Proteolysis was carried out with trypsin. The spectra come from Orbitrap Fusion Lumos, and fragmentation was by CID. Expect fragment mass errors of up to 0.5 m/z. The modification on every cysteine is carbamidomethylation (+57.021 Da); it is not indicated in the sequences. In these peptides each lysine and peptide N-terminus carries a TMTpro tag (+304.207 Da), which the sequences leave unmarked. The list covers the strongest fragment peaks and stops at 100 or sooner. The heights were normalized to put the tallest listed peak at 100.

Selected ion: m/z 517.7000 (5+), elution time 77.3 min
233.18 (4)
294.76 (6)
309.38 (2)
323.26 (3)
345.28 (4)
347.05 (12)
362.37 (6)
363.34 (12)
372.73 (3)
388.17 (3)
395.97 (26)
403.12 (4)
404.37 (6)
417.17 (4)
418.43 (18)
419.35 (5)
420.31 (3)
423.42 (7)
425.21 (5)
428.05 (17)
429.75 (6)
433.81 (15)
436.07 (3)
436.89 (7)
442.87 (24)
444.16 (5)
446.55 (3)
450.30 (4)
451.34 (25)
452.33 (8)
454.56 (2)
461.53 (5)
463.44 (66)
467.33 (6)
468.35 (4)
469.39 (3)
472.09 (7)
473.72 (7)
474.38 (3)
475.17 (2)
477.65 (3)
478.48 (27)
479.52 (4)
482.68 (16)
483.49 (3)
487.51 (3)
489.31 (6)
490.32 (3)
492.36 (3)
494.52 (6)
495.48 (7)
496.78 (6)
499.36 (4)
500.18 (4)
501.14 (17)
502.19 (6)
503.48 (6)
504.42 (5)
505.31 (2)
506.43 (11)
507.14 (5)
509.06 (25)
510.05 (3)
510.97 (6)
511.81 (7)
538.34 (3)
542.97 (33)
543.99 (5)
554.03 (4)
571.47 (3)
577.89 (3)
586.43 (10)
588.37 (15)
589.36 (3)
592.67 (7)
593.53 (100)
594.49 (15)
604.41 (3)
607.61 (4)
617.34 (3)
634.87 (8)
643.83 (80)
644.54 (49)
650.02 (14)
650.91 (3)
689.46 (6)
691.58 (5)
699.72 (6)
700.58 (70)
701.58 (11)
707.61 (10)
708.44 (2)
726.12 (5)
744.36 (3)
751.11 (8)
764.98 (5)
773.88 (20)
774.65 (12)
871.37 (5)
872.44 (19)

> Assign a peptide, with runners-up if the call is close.
* FKAESDLFLAEHHK (99%)

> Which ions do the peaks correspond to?
451.34 (y1+ +K), 588.37 (y2+ +H), 363.34 (y3++ +H), 463.44 (y5++ +AE), 593.53 (y7++ +FL), 395.97 (y7+++), 650.02 (y8++ +L), 707.61 (y9++ +D), 501.14 (y10+++ +S), 442.87 (b2++ +FK), 478.48 (b3++ +A), 542.97 (b4++ +E), 586.43 (b5++ +S), 643.83 (b6++ +D), 700.58 (b7++ +L), 773.88 (b8++ +F), 433.81 (y8+++ or b2-H2O++), 589.36 (y2+ isotope)

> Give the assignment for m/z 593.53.
Ion y7++ is the peak at m/z 593.53: the last 7 residues (FLAEHHK), charge 2+.

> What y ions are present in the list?
y1, y2, y3, y5, y7, y8, y9 and y10.

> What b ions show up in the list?
b2, b3, b4, b5, b6, b7 and b8.

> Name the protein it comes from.
Lipopolysaccharide-responsive and beige-like anchor protein (Lrba, A0A0G2JYR4), residues 392 to 405.